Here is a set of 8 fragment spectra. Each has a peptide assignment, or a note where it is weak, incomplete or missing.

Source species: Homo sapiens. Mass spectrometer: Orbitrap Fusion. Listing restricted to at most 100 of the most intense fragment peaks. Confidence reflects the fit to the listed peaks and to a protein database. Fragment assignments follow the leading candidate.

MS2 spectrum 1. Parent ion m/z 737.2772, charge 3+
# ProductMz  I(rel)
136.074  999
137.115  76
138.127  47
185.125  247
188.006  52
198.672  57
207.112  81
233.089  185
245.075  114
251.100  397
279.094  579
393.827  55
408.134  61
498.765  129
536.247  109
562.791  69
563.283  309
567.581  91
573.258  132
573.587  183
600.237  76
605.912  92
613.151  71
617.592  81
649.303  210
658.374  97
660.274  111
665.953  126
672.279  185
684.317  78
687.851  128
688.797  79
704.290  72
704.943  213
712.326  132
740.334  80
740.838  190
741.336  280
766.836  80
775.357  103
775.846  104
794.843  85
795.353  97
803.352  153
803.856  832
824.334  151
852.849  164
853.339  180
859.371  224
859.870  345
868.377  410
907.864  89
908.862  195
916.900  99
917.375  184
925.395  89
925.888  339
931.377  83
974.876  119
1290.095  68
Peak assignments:
185.125 → y1 +R(+10.01)
658.374 → y5
498.765 → y8++ +GR(+10.01)D
563.283 → y9++ +E
649.303 → y11++ +GD
279.094 → b2 +YD
408.134 → b3 +E
712.326 → y13-H3PO4++
740.838 → y14-H3PO4++
824.334 → y15-H3PO4++
852.849 → y16-H3PO4++
917.375 → y17-H3PO4++
974.876 → y18-H3PO4++
251.100 → a2
136.074 → immonium Y
741.336 → y14-H3PO4++ isotope
853.339 → y16-H3PO4++ isotope
Assignment: YDEGS(+79.97)GGS(+79.97)GDEGR(+10.01)DEAHK(+8.01)R(+10.01)
Posterior probability: 99%
Other candidates: none

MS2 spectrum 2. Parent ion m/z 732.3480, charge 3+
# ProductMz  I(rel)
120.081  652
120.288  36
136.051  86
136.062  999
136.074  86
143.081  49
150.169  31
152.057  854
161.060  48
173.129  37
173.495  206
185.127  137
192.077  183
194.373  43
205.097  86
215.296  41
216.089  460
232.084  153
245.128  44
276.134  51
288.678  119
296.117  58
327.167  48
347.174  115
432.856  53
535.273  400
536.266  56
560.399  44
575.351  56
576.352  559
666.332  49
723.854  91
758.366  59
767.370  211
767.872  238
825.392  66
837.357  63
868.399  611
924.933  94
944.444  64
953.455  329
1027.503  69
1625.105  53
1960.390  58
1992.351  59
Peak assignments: -
Assignment: no peptide assigned

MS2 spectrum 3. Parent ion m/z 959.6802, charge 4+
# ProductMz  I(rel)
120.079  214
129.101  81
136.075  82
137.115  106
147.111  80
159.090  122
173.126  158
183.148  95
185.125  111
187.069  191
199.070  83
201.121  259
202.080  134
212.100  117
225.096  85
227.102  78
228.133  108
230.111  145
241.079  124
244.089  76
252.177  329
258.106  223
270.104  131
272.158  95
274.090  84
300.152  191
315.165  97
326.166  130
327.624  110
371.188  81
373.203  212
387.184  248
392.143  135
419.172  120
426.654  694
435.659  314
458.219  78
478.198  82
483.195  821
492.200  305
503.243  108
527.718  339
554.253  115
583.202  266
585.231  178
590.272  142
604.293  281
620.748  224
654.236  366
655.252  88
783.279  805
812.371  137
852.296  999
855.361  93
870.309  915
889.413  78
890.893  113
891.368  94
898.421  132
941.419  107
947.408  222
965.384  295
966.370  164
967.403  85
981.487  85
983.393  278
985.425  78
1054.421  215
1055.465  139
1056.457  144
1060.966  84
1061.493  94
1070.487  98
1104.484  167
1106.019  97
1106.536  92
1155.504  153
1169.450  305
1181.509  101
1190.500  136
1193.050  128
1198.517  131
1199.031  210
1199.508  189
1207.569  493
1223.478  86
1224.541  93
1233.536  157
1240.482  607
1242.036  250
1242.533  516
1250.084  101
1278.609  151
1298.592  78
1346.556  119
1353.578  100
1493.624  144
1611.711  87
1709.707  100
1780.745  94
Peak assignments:
252.177 → y2 +PK(+8.01)
419.172 → y3 +S(+79.97)
812.371 → y6 +K(+8.01)QE
941.419 → y7 +E
1199.508 → y9 +EE
1346.556 → y10 +F
1493.624 → y11 +F
1709.707 → y13 +SE
855.361 → y13++
1780.745 → y14 +A
890.893 → y14++
947.408 → y15++ +L
1060.966 → y17++ +NI
1104.484 → y18++ +S
1198.517 → y20++ +ST
1242.036 → y21++ +S
1298.592 → y22++ +L
1061.493 → y28+++
1233.536 → y33+++
225.096 → b2 +HS
583.202 → b5 +DNE
654.236 → b6 +A
327.624 → b6++
783.279 → b7 +E
392.143 → b7++
870.309 → b8 +S
435.659 → b8++
983.393 → b9 +I
492.200 → b9++
1054.421 → b10 +A
527.718 → b10++
1169.450 → b11 +D
585.231 → b11++
1240.482 → b12 +A
620.748 → b12++
1353.578 → b13 +L
137.115 → y1-H2O
1181.509 → y9-H2O
898.421 → y15-H3PO4++
1106.019 → y19-H3PO4++
1193.050 → y21-H3PO4++
852.296 → b8-H2O
426.654 → b8-H2O++
965.384 → b9-H2O
966.370 → b9-NH3
483.195 → b9-H2O++
1223.478 → b12-NH3
1055.465 → b21-NH3++
173.126 → internal-SI-CO
185.125 → internal-IA
187.069 → internal-AD
201.121 → internal-SI
202.080 → internal-SN
228.133 → internal-NI
230.111 → internal-QE-CO
244.089 → internal-NE
258.106 → internal-QE
272.158 → internal-SIA
300.152 → internal-IAD
315.165 → internal-SNI
371.188 → internal-IADA
387.184 → internal-SIAD
120.079 → immonium F
1106.536 → y19-H3PO4++ isotope
1199.031 → y20++ isotope
1242.533 → y21++ isotope
Assignment: HSDNEAESIADALSSTSNILASEFFEEEK(+8.01)QES(+79.97)PK(+8.01)
Posterior probability: 99%
Other candidates: none

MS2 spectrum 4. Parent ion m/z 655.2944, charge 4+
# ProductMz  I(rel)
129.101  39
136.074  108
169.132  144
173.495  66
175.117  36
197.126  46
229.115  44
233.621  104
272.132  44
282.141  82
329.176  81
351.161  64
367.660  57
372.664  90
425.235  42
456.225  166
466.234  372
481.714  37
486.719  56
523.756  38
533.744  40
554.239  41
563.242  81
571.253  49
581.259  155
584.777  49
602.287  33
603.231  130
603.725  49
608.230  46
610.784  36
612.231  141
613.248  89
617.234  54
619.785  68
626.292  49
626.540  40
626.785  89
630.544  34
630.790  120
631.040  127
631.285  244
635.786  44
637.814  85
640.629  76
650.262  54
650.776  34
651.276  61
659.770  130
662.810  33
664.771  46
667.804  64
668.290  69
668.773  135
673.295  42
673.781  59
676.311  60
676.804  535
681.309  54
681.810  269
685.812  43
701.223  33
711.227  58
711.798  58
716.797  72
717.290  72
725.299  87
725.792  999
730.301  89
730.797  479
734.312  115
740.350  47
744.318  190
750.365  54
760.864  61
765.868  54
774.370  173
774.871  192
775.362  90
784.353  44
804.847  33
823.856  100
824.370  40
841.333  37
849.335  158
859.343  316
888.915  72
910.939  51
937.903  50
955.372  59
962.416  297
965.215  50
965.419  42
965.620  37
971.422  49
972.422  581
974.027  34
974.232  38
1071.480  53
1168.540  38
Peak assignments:
329.176 → y3 +GSR(+10.01)
466.234 → y4 +H
233.621 → y4++
581.259 → y5 +D
744.318 → y6 +Y
372.664 → y6++
859.343 → y7 +D
972.422 → y8 +L
486.719 → y8++
1168.540 → y10 +PV
584.777 → y10++
272.132 → b2 +RD
701.223 → b5 +S(+79.97)FD
612.231 → b10++
668.773 → b11++ +L
725.792 → b12++ +N
823.856 → b14++ +PV
937.903 → b16++ +LD
563.242 → y5-H2O
841.333 → y7-H2O
603.725 → b10-NH3++
619.785 → b11-H3PO4++
659.770 → b11-H2O++
676.804 → b12-H3PO4++
716.797 → b12-H2O++
717.290 → b12-NH3++
774.871 → b14-H3PO4++
888.915 → b16-H3PO4++
630.790 → precursor-H3PO4++++
650.776 → precursor-H2O++++
169.132 → internal-PV-CO
197.126 → internal-PV
229.115 → internal-LD
282.141 → internal-DR(+10.01)
425.235 → internal-PVLD
136.074 → immonium Y
631.040 → precursor-H3PO4++++ isotope
631.285 → precursor-H3PO4++++ 2nd isotope
775.362 → b14-H3PO4++ isotope
824.370 → b14++ isotope
Assignment: RDS(+79.97)FDDR(+10.01)GPSLNPVLDYDHGSR(+10.01)
Posterior probability: 95%
Other candidates: none

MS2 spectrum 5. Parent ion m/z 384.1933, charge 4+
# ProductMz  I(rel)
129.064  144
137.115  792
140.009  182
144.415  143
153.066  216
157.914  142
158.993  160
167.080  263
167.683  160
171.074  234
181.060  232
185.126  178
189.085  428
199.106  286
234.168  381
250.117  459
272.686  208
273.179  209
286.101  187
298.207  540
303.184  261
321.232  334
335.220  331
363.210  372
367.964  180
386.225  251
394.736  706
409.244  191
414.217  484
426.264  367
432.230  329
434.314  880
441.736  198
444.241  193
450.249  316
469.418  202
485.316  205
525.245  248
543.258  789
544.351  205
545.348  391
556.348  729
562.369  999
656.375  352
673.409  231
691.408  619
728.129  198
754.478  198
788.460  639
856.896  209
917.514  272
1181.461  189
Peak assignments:
321.232 → y2 +R(+10.01)K(+8.01)
434.314 → y3 +L
562.369 → y4 +Q
691.408 → y5 +E
788.460 → y6 +P
394.736 → y6++
917.514 → y7 +E
137.115 → y1-H2O
545.348 → y4-NH3
273.179 → y4-NH3++
673.409 → y5-H2O
386.225 → y6-NH3++
450.249 → y7-H2O++
286.101 → b3-H3PO4
189.085 → a2
363.210 → internal-PK(+8.01)E
Assignment: SES(+79.97)PK(+8.01)EPEQLR(+10.01)K(+8.01)
Posterior probability: 75%
Other candidates: S(+79.97)ESPK(+8.01)EPEQLR(+10.01)K(+8.01) [20%]

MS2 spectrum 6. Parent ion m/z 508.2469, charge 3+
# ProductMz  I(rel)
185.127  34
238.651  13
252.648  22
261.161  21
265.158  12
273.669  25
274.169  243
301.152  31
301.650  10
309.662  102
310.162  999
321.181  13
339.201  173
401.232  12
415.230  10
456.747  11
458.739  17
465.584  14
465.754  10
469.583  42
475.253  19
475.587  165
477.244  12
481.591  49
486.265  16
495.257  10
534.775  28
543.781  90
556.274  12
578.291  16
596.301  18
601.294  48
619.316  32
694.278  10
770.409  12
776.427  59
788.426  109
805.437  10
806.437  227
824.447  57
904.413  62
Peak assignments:
185.127 → y1 +R(+10.01)
339.201 → y3 +PG
694.278 → y6 +TSS(+79.97)
904.413 → y8 +PL
252.648 → b4++
619.316 → b5 +D
310.162 → b5++
415.230 → b7++ +PL
465.754 → b8++ +T
495.257 → y5-H3PO4
596.301 → y6-H3PO4
806.437 → y8-H3PO4
301.650 → b5-NH3++
456.747 → b8-H2O++
543.781 → b10-H3PO4++
475.587 → precursor-H3PO4+++
Assignment: R(+10.01)R(+10.01)GNDPLTSS(+79.97)PGR(+10.01)
Posterior probability: 90%
Other candidates: R(+10.01)R(+10.01)GNDPLTS(+79.97)SPGR(+10.01) [5%]

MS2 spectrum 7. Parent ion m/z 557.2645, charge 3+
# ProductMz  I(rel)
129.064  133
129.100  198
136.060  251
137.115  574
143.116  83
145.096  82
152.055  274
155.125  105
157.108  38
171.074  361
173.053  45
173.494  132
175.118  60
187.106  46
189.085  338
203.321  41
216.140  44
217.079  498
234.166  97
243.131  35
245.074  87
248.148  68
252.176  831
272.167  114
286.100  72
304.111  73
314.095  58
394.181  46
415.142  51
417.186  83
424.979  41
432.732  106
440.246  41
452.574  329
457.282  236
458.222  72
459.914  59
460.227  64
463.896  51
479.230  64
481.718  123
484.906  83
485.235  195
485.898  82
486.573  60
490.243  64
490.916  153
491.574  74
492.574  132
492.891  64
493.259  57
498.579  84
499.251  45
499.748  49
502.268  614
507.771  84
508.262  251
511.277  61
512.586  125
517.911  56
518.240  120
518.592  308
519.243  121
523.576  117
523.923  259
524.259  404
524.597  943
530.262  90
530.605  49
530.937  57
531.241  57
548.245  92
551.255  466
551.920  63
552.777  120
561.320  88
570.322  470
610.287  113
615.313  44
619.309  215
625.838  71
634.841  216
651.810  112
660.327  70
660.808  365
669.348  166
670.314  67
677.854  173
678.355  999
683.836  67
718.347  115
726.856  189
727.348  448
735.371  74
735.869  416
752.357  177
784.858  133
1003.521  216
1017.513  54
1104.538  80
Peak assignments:
155.125 → y1 +K(+8.01)
252.176 → y2 +P
551.255 → y9++
619.309 → y10++ +K(+8.01)
683.836 → y11++ +E
727.348 → y12++ +S
485.235 → y12+++
784.858 → y13++ +D
523.576 → y13+++
217.079 → b2 +TD
304.111 → b3 +S
490.243 → b8++
137.115 → y1-H2O
234.166 → y2-H2O
1003.521 → y9-H3PO4
502.268 → y9-H3PO4++
570.322 → y10-H3PO4++
634.841 → y11-H3PO4++
678.355 → y12-H3PO4++
718.347 → y12-H2O++
735.869 → y13-H3PO4++
286.100 → b3-H2O
415.142 → b4-H2O
660.808 → b12-H3PO4++
189.085 → a2
524.597 → precursor-H3PO4+++
Assignment: TDSEK(+8.01)PFR(+10.01)GSQS(+79.97)PK(+8.01)
Posterior probability: 98%
Other candidates: none

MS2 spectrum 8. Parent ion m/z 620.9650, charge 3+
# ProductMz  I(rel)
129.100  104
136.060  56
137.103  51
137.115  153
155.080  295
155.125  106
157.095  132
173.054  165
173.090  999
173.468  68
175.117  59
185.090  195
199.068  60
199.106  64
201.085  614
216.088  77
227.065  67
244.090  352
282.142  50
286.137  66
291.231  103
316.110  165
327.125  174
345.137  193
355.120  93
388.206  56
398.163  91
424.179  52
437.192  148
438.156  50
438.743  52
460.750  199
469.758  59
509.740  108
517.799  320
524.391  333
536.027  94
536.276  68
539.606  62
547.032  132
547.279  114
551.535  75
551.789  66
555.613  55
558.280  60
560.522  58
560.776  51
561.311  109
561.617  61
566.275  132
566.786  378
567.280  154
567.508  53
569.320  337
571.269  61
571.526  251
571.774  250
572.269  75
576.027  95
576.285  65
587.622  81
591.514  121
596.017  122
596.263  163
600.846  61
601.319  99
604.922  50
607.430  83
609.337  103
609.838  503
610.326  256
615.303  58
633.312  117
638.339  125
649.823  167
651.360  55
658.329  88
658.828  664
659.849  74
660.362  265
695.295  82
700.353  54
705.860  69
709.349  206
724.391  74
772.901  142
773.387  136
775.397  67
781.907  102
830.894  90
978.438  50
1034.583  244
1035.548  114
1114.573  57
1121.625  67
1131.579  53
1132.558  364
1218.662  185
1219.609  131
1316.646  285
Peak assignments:
155.125 → y1 +K(+8.01)
291.231 → y2 +K(+8.01)
524.391 → y4 +PK(+8.01)
1132.558 → y9
566.786 → y9++
1219.609 → y10 +S
1316.646 → y11 +P
658.828 → y11++
709.349 → y12++ +T
773.387 → y14++ +GA
830.894 → y15++ +D
201.085 → b2 +AE
316.110 → b3 +D
137.115 → y1-H2O
607.430 → y5-H3PO4
509.740 → y8-NH3++
1034.583 → y9-H3PO4
1114.573 → y9-H2O
517.799 → y9-H3PO4++
558.280 → y9-NH3++
1121.625 → y10-H3PO4
561.311 → y10-H3PO4++
1218.662 → y11-H3PO4
609.838 → y11-H3PO4++
649.823 → y11-H2O++
660.362 → y12-H3PO4++
700.353 → y12-H2O++
724.391 → y14-H3PO4++
781.907 → y15-H3PO4++
355.120 → b4-H2O
173.090 → a2
157.095 → internal-PS-CO
173.054 → internal-DG
185.090 → internal-PS
199.106 → internal-TP
244.090 → internal-NE
282.142 → internal-PSP
286.137 → internal-TPS
345.137 → internal-DGAT
567.280 → y9++ isotope
Assignment: AEDGATPSPSNET(+79.97)PK(+8.01)K(+8.01)K(+8.01)
Posterior probability: 95%
Other candidates: none